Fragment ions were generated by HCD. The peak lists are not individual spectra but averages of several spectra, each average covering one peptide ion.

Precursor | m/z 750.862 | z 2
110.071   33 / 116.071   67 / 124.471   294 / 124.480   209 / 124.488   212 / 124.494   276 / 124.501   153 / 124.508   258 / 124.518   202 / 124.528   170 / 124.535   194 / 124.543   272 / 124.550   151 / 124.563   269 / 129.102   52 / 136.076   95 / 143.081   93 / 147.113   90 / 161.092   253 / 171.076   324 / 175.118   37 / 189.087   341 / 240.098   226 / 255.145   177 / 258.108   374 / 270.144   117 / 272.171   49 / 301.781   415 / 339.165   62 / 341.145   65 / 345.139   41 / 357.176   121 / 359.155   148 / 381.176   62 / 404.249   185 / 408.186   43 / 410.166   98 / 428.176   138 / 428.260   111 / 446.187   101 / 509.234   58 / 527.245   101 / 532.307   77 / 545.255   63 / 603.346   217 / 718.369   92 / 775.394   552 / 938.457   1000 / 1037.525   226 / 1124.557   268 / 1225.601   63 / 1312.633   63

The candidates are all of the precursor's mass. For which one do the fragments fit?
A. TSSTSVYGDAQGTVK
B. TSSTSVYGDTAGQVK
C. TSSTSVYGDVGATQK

A fits best.

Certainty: 99%
Interpreted peaks: 938.457 y9, 775.394 y8, 258.108 b3-H2O, 189.087 b2, 171.076 b2-H2O, 1124.557 y11, 161.092 a2, 1037.525 y10, 603.346 y6, 404.249 y4, 359.155 b4-H2O, 446.187 b5-H2O, 136.076 imm. Y, 718.369 y7, 147.113 y1, 532.307 y5, 1225.601 y12, 1312.633 y13, 545.255 b6-H2O, 129.102 y1-H2O